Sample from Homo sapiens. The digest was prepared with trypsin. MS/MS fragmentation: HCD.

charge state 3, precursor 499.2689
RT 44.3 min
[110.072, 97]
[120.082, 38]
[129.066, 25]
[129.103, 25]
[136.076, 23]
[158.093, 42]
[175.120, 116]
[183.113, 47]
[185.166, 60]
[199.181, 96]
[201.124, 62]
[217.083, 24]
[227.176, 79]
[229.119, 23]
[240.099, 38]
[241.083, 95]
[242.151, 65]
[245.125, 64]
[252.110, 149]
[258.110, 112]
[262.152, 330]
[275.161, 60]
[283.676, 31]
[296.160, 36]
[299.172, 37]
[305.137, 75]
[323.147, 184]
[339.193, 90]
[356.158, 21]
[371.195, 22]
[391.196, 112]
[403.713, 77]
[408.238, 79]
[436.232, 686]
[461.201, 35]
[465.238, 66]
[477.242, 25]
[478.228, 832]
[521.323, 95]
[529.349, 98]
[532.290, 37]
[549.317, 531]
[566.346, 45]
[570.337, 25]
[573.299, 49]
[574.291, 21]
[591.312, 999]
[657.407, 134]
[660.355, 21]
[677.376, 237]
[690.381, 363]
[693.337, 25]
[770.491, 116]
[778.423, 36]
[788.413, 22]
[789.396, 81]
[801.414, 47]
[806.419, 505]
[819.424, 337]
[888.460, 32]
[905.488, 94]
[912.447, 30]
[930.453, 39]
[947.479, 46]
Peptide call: HNALIQEVISQ[Deamidated]SR [0.99]
Modified residues: deamidation on Q11; Elemental formula: C63H106N20O22; Calculated monoisotopic mass: 1494.7791 Da; Error: +3.9 ppm; Intensity explained: 90%; Bonds covered: 11 of 12; Protein match: Cullin-2 (CUL2, Q13617); Location: 696-708; Order taken from the database: H1-N2
Peak labels:
110.07  Imm-H
158.09  y1-NH3
175.12  y1
183.11  IS-H2O internal
199.18  LI-CO internal
201.12  IS internal
217.08  SQ[Deamidated] internal
227.18  LI internal
229.12  EV internal
240.10  QE-H2O internal
242.15  IQ internal
245.13  y2-NH3
252.11  b2
258.11  QE internal
262.15  y2
275.16  b5++
296.16  y5++
299.17  NAL internal
305.14  b3-H2O
323.15  b3
339.19  b6++
371.20  IQE internal
391.20  y3
403.71  b7++
408.24  a4
436.23  b4
461.20  y4-NH3
465.24  y8-H2O++
478.23  y4
521.32  a5
532.29  b5-NH3
549.32  b5
573.30  y5-H2O
574.29  y5-NH3
591.31  y5
660.36  b6-NH3
677.38  b6
690.38  y6
778.42  a7
788.41  b7-H2O
789.40  b7-NH3
801.41  y7-H2O
806.42  b7
819.42  y7
888.46  b8-NH3
905.49  b8
930.45  y8-NH3
947.48  y8